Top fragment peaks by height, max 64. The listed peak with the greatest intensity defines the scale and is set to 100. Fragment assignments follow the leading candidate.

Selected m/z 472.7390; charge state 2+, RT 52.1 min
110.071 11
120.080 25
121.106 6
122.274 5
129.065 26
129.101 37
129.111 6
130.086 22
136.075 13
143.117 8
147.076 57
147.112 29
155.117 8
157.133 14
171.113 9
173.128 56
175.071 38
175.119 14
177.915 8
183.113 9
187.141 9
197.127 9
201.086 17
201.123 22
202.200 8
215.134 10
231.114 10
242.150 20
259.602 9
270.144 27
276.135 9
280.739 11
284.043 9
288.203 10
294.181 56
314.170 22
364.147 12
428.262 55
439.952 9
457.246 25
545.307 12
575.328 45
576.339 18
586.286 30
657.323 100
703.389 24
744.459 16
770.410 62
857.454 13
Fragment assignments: 657.323: y5 | 770.410: y6 | 147.076: a2 | 294.181: y2 | 173.128: int SL-CO | 175.071: b2 | 129.101: y1-H2O | 586.286: y4 | 147.112: y1 | 270.144: b3-H2O | 120.080: immonium F | 457.246: y3 | 130.086: y1-NH3 | 201.123: int SL | 314.170: int LAE | 201.086: int AE | 136.075: immonium Y | 857.454: y7 | 364.147: int AEY | 183.113: int SL-H2O
Candidates: {"SSLAEYFK": "99%"}
Elemental formula: C44H65N9O14
Mass error: -1.7 ppm
Intensity explained: 62%
Protein's organism: Homo sapiens
Measured neutral mass: 943.463 Da
Stretches of unproven order: none

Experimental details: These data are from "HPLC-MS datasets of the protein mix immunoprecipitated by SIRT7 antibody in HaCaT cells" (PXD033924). The material is from Homo sapiens. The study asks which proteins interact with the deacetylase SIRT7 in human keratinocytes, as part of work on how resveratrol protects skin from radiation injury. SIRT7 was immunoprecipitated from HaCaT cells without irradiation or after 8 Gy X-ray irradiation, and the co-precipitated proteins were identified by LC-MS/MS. The protease used was trypsin. MS instrument: Orbitrap Fusion | fragmentation: HCD.